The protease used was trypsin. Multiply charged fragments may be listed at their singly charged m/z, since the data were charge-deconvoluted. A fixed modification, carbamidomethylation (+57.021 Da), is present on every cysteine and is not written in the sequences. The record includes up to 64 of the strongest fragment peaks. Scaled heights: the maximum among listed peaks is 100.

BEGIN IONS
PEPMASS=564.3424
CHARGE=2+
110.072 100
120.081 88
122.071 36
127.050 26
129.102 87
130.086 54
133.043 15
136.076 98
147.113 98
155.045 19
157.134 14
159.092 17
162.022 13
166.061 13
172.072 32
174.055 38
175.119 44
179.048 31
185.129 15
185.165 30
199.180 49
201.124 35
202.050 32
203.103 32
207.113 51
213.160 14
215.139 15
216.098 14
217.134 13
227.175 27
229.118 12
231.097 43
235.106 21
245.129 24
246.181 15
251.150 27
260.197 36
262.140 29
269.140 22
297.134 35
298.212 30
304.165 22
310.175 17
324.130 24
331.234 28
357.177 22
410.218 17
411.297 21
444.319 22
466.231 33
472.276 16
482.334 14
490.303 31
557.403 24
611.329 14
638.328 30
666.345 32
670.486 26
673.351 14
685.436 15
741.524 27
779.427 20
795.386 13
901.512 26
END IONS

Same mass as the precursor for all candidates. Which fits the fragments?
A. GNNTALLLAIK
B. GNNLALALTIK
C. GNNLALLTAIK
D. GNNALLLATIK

Best fit: A

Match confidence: 0.99
Peak annotations:
147.113  y1+
129.102  y1-H2O+
130.086  y1-NH3+
260.197  y2+
172.072  b2+
298.212  int(ALL)
331.234  y3+
741.524  y7+
670.486  y6+
557.403  y5+
444.319  y4+
411.297  int(ALLL)
155.045  b2-NH3+